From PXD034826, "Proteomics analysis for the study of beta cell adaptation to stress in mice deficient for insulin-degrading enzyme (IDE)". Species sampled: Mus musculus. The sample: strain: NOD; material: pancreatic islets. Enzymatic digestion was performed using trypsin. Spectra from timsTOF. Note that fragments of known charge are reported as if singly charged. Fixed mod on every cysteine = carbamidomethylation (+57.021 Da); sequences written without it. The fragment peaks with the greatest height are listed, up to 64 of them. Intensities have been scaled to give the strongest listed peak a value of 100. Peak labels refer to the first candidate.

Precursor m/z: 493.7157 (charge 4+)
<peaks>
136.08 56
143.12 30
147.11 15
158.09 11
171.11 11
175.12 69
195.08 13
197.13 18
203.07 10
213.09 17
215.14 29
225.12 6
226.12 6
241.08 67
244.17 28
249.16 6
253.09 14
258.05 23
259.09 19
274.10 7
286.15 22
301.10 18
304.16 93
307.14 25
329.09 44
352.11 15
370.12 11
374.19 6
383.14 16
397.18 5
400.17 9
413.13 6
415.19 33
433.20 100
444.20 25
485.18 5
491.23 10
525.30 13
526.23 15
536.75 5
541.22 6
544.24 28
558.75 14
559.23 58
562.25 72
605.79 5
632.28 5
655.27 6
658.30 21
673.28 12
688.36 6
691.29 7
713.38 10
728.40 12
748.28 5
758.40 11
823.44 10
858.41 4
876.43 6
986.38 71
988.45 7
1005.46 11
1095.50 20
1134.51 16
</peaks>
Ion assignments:
158.09,y1-17
175.12,y1
215.14,a2
225.12,b2-18
286.15,y2-18
304.16,y2
374.19,b6-18(2+)
415.19,y3-18
433.20,y3
491.23,b4-18
544.24,y4-18
562.25,y4
632.28,b10-18(2+)
673.28,y5-18
691.29,y5
876.43,b7-18
1005.46,b8-18
1134.51,b9-18
Ranked matches:
#1 ELEHKQEEEEEEEER [fairly confident, 90%]
Calculated mass: 1970.8341 Da
Matched intensity: 40%
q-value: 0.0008
Protein match: Chromogranin-A (Chga, P26339)
Location: 334-348
Organism: Mus musculus